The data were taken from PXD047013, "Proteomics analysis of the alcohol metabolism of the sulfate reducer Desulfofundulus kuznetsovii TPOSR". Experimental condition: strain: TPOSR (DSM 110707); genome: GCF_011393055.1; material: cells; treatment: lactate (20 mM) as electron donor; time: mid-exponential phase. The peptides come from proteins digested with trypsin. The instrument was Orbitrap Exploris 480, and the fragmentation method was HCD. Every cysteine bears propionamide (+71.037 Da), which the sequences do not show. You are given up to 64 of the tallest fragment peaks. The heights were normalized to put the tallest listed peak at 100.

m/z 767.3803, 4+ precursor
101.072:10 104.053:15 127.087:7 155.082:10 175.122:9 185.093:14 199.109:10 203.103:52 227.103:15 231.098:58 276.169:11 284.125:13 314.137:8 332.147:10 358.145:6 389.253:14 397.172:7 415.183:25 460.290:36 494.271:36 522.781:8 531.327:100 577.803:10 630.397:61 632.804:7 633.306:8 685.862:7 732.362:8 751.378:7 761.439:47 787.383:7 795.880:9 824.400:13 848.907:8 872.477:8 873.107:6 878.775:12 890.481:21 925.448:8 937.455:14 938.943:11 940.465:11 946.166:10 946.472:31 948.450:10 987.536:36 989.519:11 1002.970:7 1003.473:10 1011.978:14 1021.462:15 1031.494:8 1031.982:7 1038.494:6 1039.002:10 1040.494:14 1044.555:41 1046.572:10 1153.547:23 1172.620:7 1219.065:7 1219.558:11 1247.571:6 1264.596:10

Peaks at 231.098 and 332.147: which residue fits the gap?
For a gap of 101.049, the match is threonine (T), with residue mass 101.048.

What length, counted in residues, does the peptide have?
Residues: 28.

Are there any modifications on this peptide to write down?
Modifications to report: none.

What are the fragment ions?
{"Q immonium": 101.072, "M immonium": 104.053, "int(GP-CO)": 127.087, "int(GP)": 155.082, "y1": 175.122, "int(TP)": 199.109, "a2": 203.103, "int(PE)": 227.103, "b2": 231.098, "y2": 276.169, "int(GPE)": 284.125, "b3-H2O": 314.137, "b3": 332.147, "int(PEM)": 358.145, "y3": 389.253, "b4-H2O": 415.183, "y4": 460.290, "y9 2+": 494.271, "y10 2+": 522.781, "y5": 531.327, "y11-H2O 2+": 577.803, "y6": 630.397, "y13 2+": 685.862, "y7": 761.439, "y15-NH3 2+": 787.383, "b15 2+": 848.907, "y8-H2O": 872.477, "y24 3+": 878.775, "y8": 890.481, "b17-H2O 2+": 938.943, "y9": 987.536, "b18-H2O 2+": 1002.970, "b18-NH3 2+": 1003.473, "b18 2+": 1011.978, "b9": 1021.462, "b19-H2O 2+": 1031.494, "b19-NH3 2+": 1031.982, "b19 2+": 1040.494, "y10": 1044.555, "b21 2+": 1153.547, "y11": 1172.620, "b22 2+": 1219.065, "a11": 1219.558, "b11": 1247.571}

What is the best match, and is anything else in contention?
TETTPYGRDPEKTGYPTQGPEMVAAITR
Assignment confidence: almost certain

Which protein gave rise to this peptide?
2-oxoglutarate ferredoxin oxidoreductase subunit beta (SAMN02745219_02101, A0A1M6HU90, Desulfofundulus thermosubterraneus), residues 144 to 171.

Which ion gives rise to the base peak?
For m/z 531.327, the assignment is y5: the last 5 residues (AAITR), charge 1+.